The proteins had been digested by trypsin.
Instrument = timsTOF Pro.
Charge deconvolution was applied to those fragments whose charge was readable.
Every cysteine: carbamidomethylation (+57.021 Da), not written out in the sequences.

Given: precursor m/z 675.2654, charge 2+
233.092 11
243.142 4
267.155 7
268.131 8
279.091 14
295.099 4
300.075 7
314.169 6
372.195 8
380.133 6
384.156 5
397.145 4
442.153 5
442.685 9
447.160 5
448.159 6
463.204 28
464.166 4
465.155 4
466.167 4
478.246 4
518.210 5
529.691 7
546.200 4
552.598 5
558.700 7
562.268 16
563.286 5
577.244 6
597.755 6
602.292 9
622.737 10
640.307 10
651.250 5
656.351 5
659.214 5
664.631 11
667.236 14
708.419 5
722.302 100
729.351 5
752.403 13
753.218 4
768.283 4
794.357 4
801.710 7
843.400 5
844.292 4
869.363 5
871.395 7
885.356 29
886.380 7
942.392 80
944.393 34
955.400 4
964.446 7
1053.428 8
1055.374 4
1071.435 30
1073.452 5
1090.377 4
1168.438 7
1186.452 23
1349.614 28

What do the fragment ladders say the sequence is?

The precursor is at m/z 675.2654, its charge is 2+, and its neutral mass is 1348.516 Da.

y ladder from the C-terminus, baseline water + proton = 19.018:
y(n) 463.204: +444.186 = a gap, left open
y(n) 562.268: +99.064 = V
y(n) 722.302: +160.034 = C(+57.02)
y(n) 885.356: +163.054 = Y
y(n) 942.392: +57.036 = G
y(n) 1071.435: +129.043 = E
y(n) 1186.452: +115.017 = D
Going from the last y ion to the whole peptide (MH+): 163.07 = Y

b ladder as read from the N-terminus, with a proton (1.007) as the base:
b2 279.091: +278.084 = a gap that could be D + Y, or M + M(+15.99)
b(n) 465.155: +186.064 = a gap that could be W, or A + D, or E + G

These steps get as far as YDEGYCV(444.186 Da), leaving the gaps open.

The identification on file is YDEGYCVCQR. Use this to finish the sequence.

Gap 444.186 -> C[Carbamidomethyl]QR (444.190)
The peptide's calculated mass is 1348.518 Da.

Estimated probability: 99%
What each peak is:
m/z 279.091: b2
m/z 463.204: y3
m/z 465.155: b4
m/z 562.268: y4
m/z 722.302: y5
m/z 885.356: y6
m/z 942.392: y7
m/z 1053.428: y8-H2O
m/z 1071.435: y8
m/z 1168.438: y9-H2O
m/z 1186.452: y9